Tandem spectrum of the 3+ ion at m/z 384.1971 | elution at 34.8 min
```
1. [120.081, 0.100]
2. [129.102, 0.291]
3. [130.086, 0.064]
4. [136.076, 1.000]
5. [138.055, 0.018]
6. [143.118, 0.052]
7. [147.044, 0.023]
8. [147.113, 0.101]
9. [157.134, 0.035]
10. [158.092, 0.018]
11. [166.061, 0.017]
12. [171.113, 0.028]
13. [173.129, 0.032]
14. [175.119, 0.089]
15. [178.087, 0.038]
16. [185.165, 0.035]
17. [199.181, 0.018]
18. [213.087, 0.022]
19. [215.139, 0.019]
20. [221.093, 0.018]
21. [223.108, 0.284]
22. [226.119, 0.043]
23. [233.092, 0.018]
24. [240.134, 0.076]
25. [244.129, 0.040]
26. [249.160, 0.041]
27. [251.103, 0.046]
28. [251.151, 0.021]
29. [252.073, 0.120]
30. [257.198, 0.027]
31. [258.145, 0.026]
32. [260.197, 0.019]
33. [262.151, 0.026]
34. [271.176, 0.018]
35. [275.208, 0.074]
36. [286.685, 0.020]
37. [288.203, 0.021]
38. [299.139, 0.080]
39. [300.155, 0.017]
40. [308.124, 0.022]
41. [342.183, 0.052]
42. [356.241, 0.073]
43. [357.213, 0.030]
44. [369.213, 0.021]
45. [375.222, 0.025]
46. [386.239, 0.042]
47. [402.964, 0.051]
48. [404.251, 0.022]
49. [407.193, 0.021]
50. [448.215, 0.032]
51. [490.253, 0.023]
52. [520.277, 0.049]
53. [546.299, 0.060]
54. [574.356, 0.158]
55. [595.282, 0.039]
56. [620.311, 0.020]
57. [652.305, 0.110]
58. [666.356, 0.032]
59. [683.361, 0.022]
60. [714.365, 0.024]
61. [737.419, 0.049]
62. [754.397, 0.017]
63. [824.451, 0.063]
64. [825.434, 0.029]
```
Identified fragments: y1-H2O 129.102, y1-NH3 130.086, Imm-Y 136.076, internal-GL-CO 143.118, y1 147.113, internal-GL 171.113, internal-YG 221.093, internal-YS-CO 223.108, internal-YS-H2O 233.092, internal-EK-H2O 240.134, internal-YS 251.103, y2-H2O 257.198, internal-EK 258.145, y2 275.208, a2 299.139, internal-GLE 300.155, internal-SYG 308.124, y6++ 369.213, y3-H2O 386.239, y3 404.251, y5 574.356, y6 737.419, y7 824.451
Proposed peptide: YYSYGLEKK
Match probability: 99%
Other contenders: none found
Modified residues: none
From protein: La-related protein 1 (LARP1, Q6PKG0)
Measured neutral mass: 1149.569 Da

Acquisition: Sample: Homo sapiens. Conditions of this sample: clinical group: histologically normal; time: fetal; material: liver; extract: basic reversed-phase peptide fractionation; method: basic reversed-phase fractionation, LTQ Orbitrap Elite; fraction: 19. Digestion of the proteins employed trypsin. Method used for fragmentation: HCD.